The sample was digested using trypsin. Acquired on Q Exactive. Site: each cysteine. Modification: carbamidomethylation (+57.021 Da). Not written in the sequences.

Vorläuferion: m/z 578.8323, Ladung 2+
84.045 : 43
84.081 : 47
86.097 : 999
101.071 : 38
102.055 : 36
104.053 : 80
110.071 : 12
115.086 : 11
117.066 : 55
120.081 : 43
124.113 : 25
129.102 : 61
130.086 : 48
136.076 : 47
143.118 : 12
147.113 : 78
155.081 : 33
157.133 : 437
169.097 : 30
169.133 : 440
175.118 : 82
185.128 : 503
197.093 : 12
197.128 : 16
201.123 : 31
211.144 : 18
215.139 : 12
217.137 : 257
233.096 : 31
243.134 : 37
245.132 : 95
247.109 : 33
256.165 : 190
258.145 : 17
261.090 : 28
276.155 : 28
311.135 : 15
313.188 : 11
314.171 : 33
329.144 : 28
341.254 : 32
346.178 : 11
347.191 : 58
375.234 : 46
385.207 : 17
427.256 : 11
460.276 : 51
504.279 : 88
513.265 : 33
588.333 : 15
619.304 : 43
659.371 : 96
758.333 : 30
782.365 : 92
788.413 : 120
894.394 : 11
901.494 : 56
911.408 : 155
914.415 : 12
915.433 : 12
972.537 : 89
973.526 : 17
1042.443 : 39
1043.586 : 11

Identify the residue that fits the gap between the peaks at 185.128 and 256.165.
The separation is 71.037, consistent with alanine (A) at residue mass 71.037.

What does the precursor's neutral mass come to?
Mass (neutral) 1155.650 Da, computed as (m/z − 1.00728) × 2.

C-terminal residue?
Lysine, K.

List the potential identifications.
LAALEAQLAEK
Assignment confidence: 0.99

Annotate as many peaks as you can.
immonium E-H2O = 84.045 | immonium K-NH3 = 84.081 | immonium L/I = 86.097 | immonium Q = 101.071 | immonium E = 102.055 | y1-H2O = 129.102 | y1-NH3 = 130.086 | y1 = 147.113 | a2 = 157.133 | b2 = 185.128 | int LE-CO = 215.139 | int LE = 243.134 | b3 = 256.165 | y2-H2O = 258.145 | y2 = 276.155 | int EAQ-H2O = 311.135 | int AQL = 313.188 | int ALE = 314.171 | int EAQ = 329.144 | y3 = 347.191 | int AALE = 385.207 | y4 = 460.276 | y5 = 588.333 | y6 = 659.371 | y7 = 788.413 | y8 = 901.494 | y9 = 972.537